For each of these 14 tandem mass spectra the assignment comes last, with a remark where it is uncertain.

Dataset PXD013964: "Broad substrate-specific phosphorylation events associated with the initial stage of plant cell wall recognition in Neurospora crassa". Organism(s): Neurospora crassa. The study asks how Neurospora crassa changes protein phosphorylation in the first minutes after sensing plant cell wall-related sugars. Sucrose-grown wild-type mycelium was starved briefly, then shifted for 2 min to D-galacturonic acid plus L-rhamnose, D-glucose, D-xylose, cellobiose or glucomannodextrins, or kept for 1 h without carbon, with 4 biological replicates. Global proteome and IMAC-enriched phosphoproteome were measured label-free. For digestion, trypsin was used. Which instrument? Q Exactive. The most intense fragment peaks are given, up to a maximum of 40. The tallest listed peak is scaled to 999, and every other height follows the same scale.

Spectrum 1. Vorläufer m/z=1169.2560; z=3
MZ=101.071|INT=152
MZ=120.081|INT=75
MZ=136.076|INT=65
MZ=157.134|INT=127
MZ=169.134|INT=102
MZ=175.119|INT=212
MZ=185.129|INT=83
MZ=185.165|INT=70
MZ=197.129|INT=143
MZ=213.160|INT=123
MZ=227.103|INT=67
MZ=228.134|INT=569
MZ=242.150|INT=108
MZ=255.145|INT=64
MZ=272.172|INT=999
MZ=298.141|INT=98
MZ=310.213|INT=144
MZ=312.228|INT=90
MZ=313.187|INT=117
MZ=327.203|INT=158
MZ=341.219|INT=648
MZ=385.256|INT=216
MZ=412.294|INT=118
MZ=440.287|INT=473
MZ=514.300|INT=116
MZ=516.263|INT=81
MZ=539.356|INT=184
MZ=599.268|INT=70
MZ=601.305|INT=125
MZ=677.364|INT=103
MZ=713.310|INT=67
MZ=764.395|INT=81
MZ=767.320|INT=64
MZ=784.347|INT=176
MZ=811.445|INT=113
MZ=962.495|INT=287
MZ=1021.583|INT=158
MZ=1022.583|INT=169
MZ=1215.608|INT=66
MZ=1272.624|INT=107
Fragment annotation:
  175.119 y1
  272.172 y2
  385.256 y3
  514.300 y4
  677.364 y5
  764.395 y6
  962.495 y8
  228.134 b2
  341.219 b3
  440.287 b4
  539.356 b5
  255.145 y2-17
  516.263 y9-98^2
  1215.608 y11-98
  1272.624 y12-98
  412.294 a4
  169.134 int(VP-28)
  185.165 int(LV-28)
  197.129 int(VP)
  213.160 int(LV)
  227.103 int(PE)
  242.150 int(QL)
  298.141 int(PEA)
  310.213 int(PVL)
  312.228 int(LVV)
  599.268 int(PEATEA)
  101.071 immonium Q
  136.076 immonium Y
Leading candidate: VQLVVPEATEANAPVLLVYEGPSS[Phospho]PTSYEIPR [0.80] / VQLVVPEATEANAPVLLVYEGPS[Phospho]SPTSYEIPR [0.05]
The fragments leave the site open.
Source protein: RNA binding effector protein Scp160 (NCU03897, V5IM50) | Residues: 566-597 | Protein's organism: Neurospora crassa | Measured neutral mass: 3504.746 Da

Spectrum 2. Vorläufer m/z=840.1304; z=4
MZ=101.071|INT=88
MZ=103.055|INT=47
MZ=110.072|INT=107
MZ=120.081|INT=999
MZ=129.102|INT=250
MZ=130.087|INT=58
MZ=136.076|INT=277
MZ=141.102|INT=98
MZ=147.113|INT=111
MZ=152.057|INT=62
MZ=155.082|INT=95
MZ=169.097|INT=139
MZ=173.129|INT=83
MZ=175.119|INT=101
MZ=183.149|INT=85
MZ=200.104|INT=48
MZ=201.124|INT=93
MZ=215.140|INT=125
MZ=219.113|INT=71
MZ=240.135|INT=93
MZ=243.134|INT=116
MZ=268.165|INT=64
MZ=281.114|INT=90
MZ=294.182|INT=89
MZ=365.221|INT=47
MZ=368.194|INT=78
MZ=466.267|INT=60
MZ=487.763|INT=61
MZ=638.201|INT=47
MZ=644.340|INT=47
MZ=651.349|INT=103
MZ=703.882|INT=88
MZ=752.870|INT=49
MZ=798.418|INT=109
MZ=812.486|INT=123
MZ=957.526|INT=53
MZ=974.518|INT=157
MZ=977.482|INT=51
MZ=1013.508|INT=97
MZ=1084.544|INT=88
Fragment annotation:
  147.113 y1
  294.182 y2
  365.221 y3
  466.267 y4
  651.349 y6
  798.418 y7
  1013.508 y9
  1084.544 y10
  169.097 b2
  638.201 b6
  129.102 y1-18
  130.087 y1-17
  141.102 a2
  200.104 int(AQ)
  219.113 int(AF)
  240.135 int(PAA)
  368.194 int(PAAQ)
  101.071 immonium Q
  120.081 immonium F
  136.076 immonium Y
Leading candidate: APS[Phospho]GNMFGQYGNFINDPAAQLASQFGQTAFK [0.80] / APSGNMFGQY[Phospho]GNFINDPAAQLASQFGQTAFK [0.10]
The fragments leave the site open.
Source protein: Protein YIF1 (yif1, Q7SI28) | Residues: 51-81 | Protein's organism: Neurospora crassa | Measured neutral mass: 3356.492 Da

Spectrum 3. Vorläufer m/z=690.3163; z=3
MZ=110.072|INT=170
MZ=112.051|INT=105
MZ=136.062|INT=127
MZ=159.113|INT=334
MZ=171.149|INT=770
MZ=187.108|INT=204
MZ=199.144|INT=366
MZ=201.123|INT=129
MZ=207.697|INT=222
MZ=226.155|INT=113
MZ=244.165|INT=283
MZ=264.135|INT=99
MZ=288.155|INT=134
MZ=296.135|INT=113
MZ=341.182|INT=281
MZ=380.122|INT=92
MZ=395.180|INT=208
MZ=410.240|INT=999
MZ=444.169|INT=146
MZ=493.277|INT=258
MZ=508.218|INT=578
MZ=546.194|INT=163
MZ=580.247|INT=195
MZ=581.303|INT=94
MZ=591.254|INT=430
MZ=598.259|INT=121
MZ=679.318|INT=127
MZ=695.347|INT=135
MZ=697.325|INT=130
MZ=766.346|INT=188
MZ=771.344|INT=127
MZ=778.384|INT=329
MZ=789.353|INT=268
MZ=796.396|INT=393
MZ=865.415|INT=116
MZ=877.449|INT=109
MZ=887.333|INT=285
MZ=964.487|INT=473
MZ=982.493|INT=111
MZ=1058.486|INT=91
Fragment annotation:
  244.165 y2
  508.218 y4
  887.333 y7
  444.169 y7^2
  199.144 b2
  581.303 b6
  695.347 b7
  796.396 b8
  982.493 b10
  226.155 y2-18
  410.240 y4-98
  591.254 y5-98
  296.135 y5-98^2
  789.353 y7-98
  395.180 y7-98^2
  778.384 b8-18
  877.449 b9-18
  964.487 b10-18
  171.149 a2
  159.113 int(VS-28)
  187.108 int(VS)
  201.123 int(VT)
  288.155 int(TVS)
  380.122 int(PTT[Phospho])
  110.072 immonium H
Leading candidate: VVTGHSNTVSVTPTT[Phospho]PS[Phospho]PK [0.90] / VVTGHSNTVSVTPT[Phospho]TPS[Phospho]PK [0.05]
The fragments leave the site open.
Mass error: -0.4 ppm | Source protein: Development and carotenogenesis control-1 protein (dcc-1, Q7SFA8) | Residues: 394-412 | Protein's organism: Neurospora crassa | Measured neutral mass: 2067.927 Da

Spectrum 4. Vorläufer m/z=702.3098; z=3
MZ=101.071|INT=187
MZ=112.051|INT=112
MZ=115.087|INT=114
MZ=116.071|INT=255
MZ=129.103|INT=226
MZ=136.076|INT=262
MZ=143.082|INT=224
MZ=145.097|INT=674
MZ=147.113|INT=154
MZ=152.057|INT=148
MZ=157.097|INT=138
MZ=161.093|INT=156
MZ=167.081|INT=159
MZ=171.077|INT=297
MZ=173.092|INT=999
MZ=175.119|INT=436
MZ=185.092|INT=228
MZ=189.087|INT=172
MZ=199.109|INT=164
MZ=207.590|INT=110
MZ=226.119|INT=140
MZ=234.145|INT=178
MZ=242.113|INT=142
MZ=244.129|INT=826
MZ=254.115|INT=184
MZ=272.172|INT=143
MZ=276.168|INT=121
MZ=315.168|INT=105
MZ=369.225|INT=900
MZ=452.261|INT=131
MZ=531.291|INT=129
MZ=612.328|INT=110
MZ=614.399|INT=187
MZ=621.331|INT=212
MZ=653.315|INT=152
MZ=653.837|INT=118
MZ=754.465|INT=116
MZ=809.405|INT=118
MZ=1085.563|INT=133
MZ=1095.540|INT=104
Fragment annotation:
  175.119 y1
  272.172 y2
  369.225 y3
  173.092 b2
  244.129 b3
  315.168 b4
  452.261 y4-98
  809.405 y7-98
  1095.540 y10-98
  226.119 b3-18
  145.097 a2
  115.087 int(AA-28)
  143.082 int(AA)
  157.097 int(PS-28)
  167.081 int(PS-18)
  185.092 int(PS)
  101.071 immonium Q
  136.076 immonium Y
Leading candidate: TAAAPSSYYSAQGYHT[Phospho]PPR [0.98]
Mass error: +1.2 ppm | Source protein: Cell pattern formation-associated protein asm-1 (Asm-1, Q1K6U0) | Residues: 509-527 | Protein's organism: Neurospora crassa | Measured neutral mass: 2103.908 Da

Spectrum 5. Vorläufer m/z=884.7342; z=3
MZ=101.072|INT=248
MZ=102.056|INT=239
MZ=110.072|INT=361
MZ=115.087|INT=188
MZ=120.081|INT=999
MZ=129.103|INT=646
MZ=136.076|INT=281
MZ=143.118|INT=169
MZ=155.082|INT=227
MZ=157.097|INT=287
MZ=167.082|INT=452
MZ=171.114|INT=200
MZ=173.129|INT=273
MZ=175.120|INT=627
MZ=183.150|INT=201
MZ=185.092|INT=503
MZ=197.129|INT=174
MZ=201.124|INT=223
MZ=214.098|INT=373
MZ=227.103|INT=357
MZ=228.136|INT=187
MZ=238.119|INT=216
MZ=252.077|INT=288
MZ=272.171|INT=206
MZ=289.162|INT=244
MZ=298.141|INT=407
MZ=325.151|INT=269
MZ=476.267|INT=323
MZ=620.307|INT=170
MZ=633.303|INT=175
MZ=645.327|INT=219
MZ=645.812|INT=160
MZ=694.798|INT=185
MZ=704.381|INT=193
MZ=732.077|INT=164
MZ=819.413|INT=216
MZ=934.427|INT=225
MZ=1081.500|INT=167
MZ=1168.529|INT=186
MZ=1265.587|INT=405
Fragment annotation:
  175.120 y1
  476.267 y4
  704.381 y6
  819.413 y7
  934.427 y8
  1081.500 y9
  1168.529 y10
  1265.587 y11
  633.303 y11^2
  129.103 b2^2
  228.136 b4-98^2
  645.327 b12-98^2
  298.141 int(AEP)
  102.056 immonium E
  120.081 immonium F
Leading candidate: KKES[Phospho]MSITTTAEPSFDDIDAVMR [0.30] / KKESMS[Phospho]ITTTAEPSFDDIDAVMR [0.20] / KKESMSITTT[Phospho]AEPSFDDIDAVMR [0.15] / KKESMSIT[Phospho]TTAEPSFDDIDAVMR [0.10]
The fragments leave the site open.
Measured neutral mass: 2651.181 Da

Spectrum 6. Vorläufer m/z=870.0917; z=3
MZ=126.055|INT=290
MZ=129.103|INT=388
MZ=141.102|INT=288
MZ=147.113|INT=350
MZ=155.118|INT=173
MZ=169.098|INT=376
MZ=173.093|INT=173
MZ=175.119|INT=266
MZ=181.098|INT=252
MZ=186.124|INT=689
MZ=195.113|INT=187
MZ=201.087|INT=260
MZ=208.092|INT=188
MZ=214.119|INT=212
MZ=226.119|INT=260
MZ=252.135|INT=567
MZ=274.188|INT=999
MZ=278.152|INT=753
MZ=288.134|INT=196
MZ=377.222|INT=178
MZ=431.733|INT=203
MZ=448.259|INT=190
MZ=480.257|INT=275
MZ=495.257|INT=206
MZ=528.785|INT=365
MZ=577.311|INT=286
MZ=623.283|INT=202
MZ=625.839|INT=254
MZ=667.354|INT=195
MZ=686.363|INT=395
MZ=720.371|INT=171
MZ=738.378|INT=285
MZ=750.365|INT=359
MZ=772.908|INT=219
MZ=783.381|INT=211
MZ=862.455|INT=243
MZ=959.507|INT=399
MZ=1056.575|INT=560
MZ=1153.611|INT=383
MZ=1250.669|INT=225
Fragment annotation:
  175.119 y1
  274.188 y2
  195.113 y3^2
  862.455 y8
  431.733 y8^2
  959.507 y9
  480.257 y9^2
  1056.575 y10
  528.785 y10^2
  1153.611 y11
  577.311 y11^2
  1250.669 y12
  625.839 y12^2
  201.087 b2
  667.354 y13-98^2
  173.093 a2
  141.102 int(AP-28)
  169.098 int(AP)
  226.119 int(PAG)
  495.257 int(PAGPTA)
Leading candidate: EAAPAGPTATAAPAT[Phospho]PPPPPPAHADVR [0.85]
Mass error: +1.9 ppm | Source protein: Anucleate primary sterigmata protein B (NCU17239, V5IMM0) | Residues: 143-169 | Protein's organism: Neurospora crassa | Measured neutral mass: 2607.253 Da

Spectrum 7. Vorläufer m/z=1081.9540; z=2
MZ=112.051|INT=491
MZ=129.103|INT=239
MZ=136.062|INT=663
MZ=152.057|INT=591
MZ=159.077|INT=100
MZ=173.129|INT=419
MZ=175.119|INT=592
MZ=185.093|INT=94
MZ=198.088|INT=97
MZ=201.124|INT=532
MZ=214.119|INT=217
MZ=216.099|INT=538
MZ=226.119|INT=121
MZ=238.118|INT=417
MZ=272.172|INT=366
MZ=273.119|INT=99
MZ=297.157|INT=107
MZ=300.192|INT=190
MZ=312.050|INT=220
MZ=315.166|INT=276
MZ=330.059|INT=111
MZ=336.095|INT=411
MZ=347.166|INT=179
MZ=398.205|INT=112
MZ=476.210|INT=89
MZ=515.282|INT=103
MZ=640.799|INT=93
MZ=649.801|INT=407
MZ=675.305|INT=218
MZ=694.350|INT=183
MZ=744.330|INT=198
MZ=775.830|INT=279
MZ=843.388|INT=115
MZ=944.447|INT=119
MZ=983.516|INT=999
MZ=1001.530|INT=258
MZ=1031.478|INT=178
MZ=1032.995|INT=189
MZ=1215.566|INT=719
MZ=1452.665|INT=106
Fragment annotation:
  175.119 y1
  347.166 y3
  476.210 y4
  675.305 y6
  201.124 b2
  300.192 b3
  515.282 b5
  273.119 y2-17
  744.330 y7-98
  843.388 y8-98
  944.447 y9-98
  1031.478 y10-98
  1215.566 y12-98
  775.830 y15-98^2
  173.129 a2
  297.157 int(VNT-18)
  315.166 int(VNT)
  336.095 int(PGT[Phospho])
Leading candidate: SLVNTPGT[Phospho]PSSTVS[Phospho]AQEGDR [0.95]
Mass error: +0.2 ppm | Source protein: AMI1 protein (eat-3, Q7SDY4) | Residues: 752-771 | Protein's organism: Neurospora crassa | Measured neutral mass: 2161.893 Da

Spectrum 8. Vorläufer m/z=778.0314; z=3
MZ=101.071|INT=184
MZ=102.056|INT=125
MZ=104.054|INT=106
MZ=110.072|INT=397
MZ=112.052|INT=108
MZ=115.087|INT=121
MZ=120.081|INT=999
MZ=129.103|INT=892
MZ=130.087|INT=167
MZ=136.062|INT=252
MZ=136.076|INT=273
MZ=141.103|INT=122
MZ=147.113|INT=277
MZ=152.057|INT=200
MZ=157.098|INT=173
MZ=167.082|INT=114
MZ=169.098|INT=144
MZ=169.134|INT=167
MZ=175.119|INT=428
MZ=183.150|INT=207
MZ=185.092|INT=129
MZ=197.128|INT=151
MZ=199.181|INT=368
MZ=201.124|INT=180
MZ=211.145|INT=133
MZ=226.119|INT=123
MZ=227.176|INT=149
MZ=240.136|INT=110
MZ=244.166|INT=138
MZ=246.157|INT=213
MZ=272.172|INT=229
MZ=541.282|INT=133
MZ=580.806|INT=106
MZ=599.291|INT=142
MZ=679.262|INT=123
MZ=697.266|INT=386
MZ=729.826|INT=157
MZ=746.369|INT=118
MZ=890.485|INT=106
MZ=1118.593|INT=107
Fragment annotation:
  147.113 y1
  890.485 y8
  1118.593 y10
  697.266 b6
  129.103 y1-18
  130.087 y1-17
  599.291 b6-98
  679.262 b6-18
  102.056 immonium E
  104.054 immonium M
Leading candidate: RTS[Phospho]ASNPM[Oxidation]SSVDLSTIEEALK [0.25] / RTSAS[Phospho]NPM[Oxidation]SSVDLSTIEEALK [0.15] / RT[Phospho]SASNPM[Oxidation]SSVDLSTIEEALK [0.15]
The fragments leave the site open.
Measured neutral mass: 2331.072 Da

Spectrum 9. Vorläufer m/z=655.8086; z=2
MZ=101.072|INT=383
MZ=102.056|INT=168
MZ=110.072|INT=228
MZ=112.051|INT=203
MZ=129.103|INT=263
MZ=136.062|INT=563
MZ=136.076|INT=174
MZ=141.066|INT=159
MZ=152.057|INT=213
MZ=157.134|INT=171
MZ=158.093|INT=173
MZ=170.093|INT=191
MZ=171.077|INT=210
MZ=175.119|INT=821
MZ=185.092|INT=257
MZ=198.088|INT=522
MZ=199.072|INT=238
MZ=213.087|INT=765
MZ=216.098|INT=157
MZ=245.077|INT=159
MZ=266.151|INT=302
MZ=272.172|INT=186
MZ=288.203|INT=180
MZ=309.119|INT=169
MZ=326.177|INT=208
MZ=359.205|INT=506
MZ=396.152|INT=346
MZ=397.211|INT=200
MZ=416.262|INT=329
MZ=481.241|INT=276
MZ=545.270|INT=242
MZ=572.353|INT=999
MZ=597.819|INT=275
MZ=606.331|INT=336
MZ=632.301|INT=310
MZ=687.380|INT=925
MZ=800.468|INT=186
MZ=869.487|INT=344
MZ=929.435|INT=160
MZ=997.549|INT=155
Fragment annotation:
  175.119 y1
  288.203 y2
  416.262 y3
  572.353 y5
  687.380 y6
  800.468 y7
  216.098 b2
  158.093 y1-17
  869.487 y8-98
  997.549 y9-98
  198.088 b2-18
  199.072 b2-17
  101.072 a1
Leading candidate: QSQS[Phospho]IDGVQLR [0.99]
Mass error: -0.1 ppm | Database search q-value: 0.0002 | Source protein: Cyclin-dependent protein kinase complex component (NCU08772, Q1K4U8) | Residues: 158-168 | Protein's organism: Neurospora crassa | Measured neutral mass: 1309.603 Da

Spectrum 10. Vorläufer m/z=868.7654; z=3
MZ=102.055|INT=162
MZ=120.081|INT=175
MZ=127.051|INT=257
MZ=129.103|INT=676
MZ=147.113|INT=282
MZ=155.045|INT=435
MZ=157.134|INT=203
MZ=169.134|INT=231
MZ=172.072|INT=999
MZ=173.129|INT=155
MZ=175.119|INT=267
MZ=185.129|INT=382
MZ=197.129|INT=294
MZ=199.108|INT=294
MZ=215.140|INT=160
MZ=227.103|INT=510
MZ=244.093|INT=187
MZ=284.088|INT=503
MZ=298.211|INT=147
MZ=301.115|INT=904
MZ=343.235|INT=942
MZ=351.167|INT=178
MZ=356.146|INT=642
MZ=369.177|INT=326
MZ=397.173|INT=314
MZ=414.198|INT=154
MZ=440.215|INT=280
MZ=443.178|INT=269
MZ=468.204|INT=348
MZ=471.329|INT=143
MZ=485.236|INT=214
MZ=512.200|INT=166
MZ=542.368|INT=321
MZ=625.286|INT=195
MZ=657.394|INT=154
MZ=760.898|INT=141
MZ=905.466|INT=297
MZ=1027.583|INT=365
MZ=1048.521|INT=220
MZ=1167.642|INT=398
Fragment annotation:
  147.113 y1
  343.235 y3
  471.329 y4
  542.368 y5
  657.394 y6
  1027.583 y10
  172.072 b2
  301.115 b3
  414.198 b4
  485.236 b5
  129.103 y1-18
  1167.642 y12-98
  155.045 b2-17
  284.088 b3-17
  397.173 b4-17
  905.466 b9-18
  157.134 int(LA-28)
  169.134 int(VP-28)
  185.129 int(LA)
  197.129 int(VP)
  199.108 int(PE-28)
  227.103 int(PE)
  244.093 int(NE)
  298.211 int(LAI)
  356.146 int(PEE)
  443.178 int(PEES)
  102.055 immonium E
Leading candidate: GNELAIVPEESSIAS[Phospho]PSSVDAKPVK [0.85]
Mass error: +0.5 ppm | Source protein: Peptidase S59 domain-containing protein (NCU04784, Q7S6Q1) | Residues: 866-890 | Protein's organism: Neurospora crassa | Measured neutral mass: 2603.274 Da

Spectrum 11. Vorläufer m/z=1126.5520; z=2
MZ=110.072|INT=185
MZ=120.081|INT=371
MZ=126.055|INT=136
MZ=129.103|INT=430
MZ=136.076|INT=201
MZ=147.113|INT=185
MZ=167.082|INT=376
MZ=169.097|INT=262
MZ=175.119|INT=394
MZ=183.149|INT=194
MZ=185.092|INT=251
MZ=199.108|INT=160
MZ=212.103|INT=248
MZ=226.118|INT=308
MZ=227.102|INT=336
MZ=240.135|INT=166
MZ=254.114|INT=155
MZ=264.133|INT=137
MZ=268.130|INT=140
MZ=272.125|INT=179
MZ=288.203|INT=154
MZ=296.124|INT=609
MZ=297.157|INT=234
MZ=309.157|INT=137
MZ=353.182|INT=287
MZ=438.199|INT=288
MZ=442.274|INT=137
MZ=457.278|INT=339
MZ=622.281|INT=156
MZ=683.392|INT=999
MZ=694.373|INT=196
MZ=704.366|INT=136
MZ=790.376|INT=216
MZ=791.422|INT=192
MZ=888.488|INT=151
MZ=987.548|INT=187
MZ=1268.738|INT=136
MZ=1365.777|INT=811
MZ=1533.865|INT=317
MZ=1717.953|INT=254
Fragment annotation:
  147.113 y1
  457.278 y4
  694.373 y12^2
  791.422 y14^2
  129.103 y1-18
  185.092 b2-18
  272.125 b3-18
  120.081 immonium F
Leading candidate: TTSLST[Phospho]PPPPNQFSLFPNVK [0.35] / T[Phospho]TSLSTPPPPNQFSLFPNVK [0.10] / TTSLS[Phospho]TPPPPNQFSLFPNVK [0.05]
The fragments leave the site open.
Measured neutral mass: 2251.089 Da

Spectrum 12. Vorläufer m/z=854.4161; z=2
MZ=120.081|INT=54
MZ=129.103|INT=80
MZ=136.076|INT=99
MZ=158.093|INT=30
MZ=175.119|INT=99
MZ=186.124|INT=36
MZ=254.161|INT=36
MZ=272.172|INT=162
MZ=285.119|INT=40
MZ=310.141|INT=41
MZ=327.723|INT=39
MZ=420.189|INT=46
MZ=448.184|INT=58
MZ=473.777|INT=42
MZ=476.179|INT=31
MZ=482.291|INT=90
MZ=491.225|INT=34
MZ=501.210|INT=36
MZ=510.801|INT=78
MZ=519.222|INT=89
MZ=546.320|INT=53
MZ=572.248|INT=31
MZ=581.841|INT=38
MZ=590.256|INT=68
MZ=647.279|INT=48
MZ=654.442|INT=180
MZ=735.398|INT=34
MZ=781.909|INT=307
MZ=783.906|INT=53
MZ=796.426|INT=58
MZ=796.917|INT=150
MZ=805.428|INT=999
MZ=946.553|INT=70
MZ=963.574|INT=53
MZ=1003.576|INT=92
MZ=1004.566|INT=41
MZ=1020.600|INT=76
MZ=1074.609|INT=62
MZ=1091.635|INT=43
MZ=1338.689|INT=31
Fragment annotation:
  175.119 y1
  272.172 y2
  654.442 y5
  963.574 y8
  482.291 y8^2
  1020.600 y9
  510.801 y9^2
  1091.635 y10
  546.320 y10^2
  581.841 y11^2
  735.398 y14^2
  158.093 y1-17
  254.161 y2-18
  946.553 y8-17
  473.777 y8-17^2
  1003.576 y9-17
  1074.609 y10-17
  285.119 b4-98
  448.184 b5-98
  519.222 b6-98
  590.256 b7-98
  647.279 b8-98
  1338.689 b14-98
  805.428 prec-98^2
  310.141 int(PPD)
  136.076 immonium Y
Leading candidate: AS[Phospho]GSYAAGPPDILRPR [0.80] / ASGS[Phospho]YAAGPPDILRPR [0.15]
The fragments leave the site open.
Source protein: Amino acid permease (NCU05776, V5IKP7) | Residues: 8-23 | Protein's organism: Neurospora crassa | Measured neutral mass: 1706.818 Da

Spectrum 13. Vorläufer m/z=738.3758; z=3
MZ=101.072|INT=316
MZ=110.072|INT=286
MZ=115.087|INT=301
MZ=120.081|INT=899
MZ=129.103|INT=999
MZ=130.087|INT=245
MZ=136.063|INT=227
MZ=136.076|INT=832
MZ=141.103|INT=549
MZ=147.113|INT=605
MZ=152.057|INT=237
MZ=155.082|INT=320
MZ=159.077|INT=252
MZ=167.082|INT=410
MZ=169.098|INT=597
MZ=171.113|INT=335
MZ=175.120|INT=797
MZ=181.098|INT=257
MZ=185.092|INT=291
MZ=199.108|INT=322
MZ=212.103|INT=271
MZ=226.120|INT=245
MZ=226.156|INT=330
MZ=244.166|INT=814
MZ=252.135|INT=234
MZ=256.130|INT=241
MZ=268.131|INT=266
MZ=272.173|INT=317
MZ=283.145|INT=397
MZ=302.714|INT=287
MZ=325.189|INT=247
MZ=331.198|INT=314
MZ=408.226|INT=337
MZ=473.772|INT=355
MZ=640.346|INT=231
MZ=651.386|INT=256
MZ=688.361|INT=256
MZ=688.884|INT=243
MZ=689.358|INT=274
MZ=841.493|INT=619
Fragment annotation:
  175.120 y1
  841.493 y8
  101.072 immonium Q
Leading candidate: LREGPGS[Phospho]APAAPSTPASVIAQR [0.45] / LREGPGSAPAAPST[Phospho]PASVIAQR [0.10] / LREGPGSAPAAPS[Phospho]TPASVIAQR [0.05]
The fragments leave the site open.
Measured neutral mass: 2212.106 Da

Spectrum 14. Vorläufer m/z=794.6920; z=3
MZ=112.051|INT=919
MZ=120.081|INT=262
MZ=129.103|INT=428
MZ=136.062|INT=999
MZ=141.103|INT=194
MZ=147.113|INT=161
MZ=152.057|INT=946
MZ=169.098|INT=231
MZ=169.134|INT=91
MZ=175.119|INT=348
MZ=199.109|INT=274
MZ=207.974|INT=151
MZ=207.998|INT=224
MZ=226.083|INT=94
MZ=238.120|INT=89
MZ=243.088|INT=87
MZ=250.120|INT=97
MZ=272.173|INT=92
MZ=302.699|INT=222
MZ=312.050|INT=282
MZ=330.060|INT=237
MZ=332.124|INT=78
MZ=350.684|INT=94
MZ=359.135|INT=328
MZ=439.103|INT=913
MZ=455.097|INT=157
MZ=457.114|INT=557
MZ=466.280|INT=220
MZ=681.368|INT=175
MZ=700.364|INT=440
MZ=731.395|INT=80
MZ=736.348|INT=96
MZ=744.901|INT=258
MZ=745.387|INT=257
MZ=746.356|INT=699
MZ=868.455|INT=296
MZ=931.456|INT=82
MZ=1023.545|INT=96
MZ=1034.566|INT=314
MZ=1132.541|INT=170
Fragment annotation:
  147.113 y1
  700.364 y8
  350.684 y8^2
  868.455 y10
  129.103 y1-18
Leading candidate: KAETPS[Phospho]PVST[Phospho]PASTPAPEAAAGGK [0.10] / KAETPS[Phospho]PVSTPAST[Phospho]PAPEAAAGGK [0.10] / KAET[Phospho]PSPVST[Phospho]PASTPAPEAAAGGK [0.05] / KAETPS[Phospho]PVSTPAS[Phospho]TPAPEAAAGGK [0.05]
The fragments leave the site open.
Measured neutral mass: 2381.054 Da